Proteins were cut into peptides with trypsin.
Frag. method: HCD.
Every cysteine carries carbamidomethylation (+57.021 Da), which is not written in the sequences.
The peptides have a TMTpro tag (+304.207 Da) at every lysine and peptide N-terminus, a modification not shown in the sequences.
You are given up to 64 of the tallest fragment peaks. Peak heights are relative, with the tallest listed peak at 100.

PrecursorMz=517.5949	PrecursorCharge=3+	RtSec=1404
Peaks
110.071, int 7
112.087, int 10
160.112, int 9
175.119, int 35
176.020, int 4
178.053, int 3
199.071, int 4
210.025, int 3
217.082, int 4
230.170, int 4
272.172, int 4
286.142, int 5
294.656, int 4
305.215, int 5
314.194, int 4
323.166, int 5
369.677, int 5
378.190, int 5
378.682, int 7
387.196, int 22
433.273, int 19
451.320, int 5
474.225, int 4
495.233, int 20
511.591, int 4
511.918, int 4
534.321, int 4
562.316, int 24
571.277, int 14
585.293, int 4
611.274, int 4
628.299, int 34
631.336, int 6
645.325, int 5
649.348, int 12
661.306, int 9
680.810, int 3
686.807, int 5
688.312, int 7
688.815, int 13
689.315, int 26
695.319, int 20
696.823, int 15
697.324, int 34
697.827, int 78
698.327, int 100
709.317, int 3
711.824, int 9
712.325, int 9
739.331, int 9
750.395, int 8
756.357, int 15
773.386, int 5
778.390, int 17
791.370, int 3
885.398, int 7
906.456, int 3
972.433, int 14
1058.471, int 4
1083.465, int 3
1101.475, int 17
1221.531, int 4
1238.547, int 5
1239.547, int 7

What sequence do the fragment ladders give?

The precursor m/z of 517.5949 at charge 3+ translates to a neutral mass of 1549.763 Da.

y series | from C-terminus | start H2O + H+ (19.018):
y1 175.119: +156.101 = R
y 645.325: +470.206 = a stretch that the mass alone does not identify
y 773.386: +128.061 = Q
Intact peptide (MH+) less the final y ion: 777.38 = a stretch that the mass alone does not identify

b series, N-terminal end first, starting from the mass of a proton (1.007):
b1 433.273: +432.266 = Q with the terminal +304.21
b2 562.316: +129.043 = E
b3 649.348: +87.032 = S
b4 778.390: +129.042 = E
b5 906.456: +128.066 = Q

Together the steps give QESEQ(470.206 Da)R, with each open stretch written as its mass.

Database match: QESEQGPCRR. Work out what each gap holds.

- GPC[+57.0215]R: calculated 470.206, observed 470.206
Its calculated mass is 1549.759 Da, and the precursor gives 1549.763.

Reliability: confident, 99%
Marked peaks: 112.09: immonium R-NH3, 175.12: y1+, 199.07: internal ES-H2O, 217.08: internal ES, 286.14: y4-NH3++, 294.66: y4++, 305.22: intact tag, 314.19: y2-NH3+, 323.17: y5++, 378.68: y6-NH3++, 387.20: y6++, 433.27: b1+, 474.23: y3-NH3+, 495.23: y8++, 511.59: prec-H2O+++, 511.92: prec-NH3+++, 534.32: a2+, 562.32: b2+, 571.28: y4-NH3+, 628.30: y5-NH3+, 631.34: b3-H2O+, 645.33: y5+, 649.35: b3+, 750.40: a4+, 756.36: y6-NH3+, 773.39: y6+, 778.39: b4+, 885.40: y7-NH3+, 906.46: b5+, 972.43: y8-NH3+, 1101.48: y9-NH3+